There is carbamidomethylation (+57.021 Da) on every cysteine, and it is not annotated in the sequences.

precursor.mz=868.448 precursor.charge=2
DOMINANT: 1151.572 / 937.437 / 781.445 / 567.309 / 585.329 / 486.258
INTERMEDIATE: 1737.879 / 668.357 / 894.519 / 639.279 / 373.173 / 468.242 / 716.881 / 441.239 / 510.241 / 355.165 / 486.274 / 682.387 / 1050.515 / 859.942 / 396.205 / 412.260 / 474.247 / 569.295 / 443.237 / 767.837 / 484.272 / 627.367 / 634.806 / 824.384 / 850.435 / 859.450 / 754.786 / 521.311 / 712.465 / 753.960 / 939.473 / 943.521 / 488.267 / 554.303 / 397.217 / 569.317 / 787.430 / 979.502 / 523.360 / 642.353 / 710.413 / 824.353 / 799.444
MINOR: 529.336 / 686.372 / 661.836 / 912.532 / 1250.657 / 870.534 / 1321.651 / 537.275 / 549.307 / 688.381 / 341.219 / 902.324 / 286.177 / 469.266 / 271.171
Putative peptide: LATEAVTIINAEDYGR - confident, 99%
Molecular formula: C75H122N20O27; Calculated mass: 1734.8788 Da; Bond coverage: 8 of 15; From protein: Replicative DNA helicase (dnaB, Q57ER7); Location: 105-120; Taxon: Brucella abortus; Order taken from the database: L1-T3, N10-A11, E12-R16
Annotation:
286.177	b_3
341.219	int(IIN)
373.173	int(ATEA)
468.242	b_5-H2O
486.258	b_5
567.309	b_6-H2O
585.329	b_6
639.279	y_5
668.357	b_7-H2O
686.372	b_7
781.445	b_8-H2O
799.444	b_8
824.353	y_7
859.450	precursor-H2O 2+
859.942	precursor-NH3 2+
894.519	b_9-H2O
912.532	b_9
937.437	y_8
1050.515	y_9
1151.572	y_10
1250.657	y_11
1321.651	y_12

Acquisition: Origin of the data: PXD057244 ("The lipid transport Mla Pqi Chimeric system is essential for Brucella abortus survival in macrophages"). The analysed material came from Brucella abortus. Recorded for this sample: material: cell lysate; extract: Strep-tag affinity pull-down of MpcA (MagStrep XT beads). The protease used was trypsin. MS used: timsTOF Pro.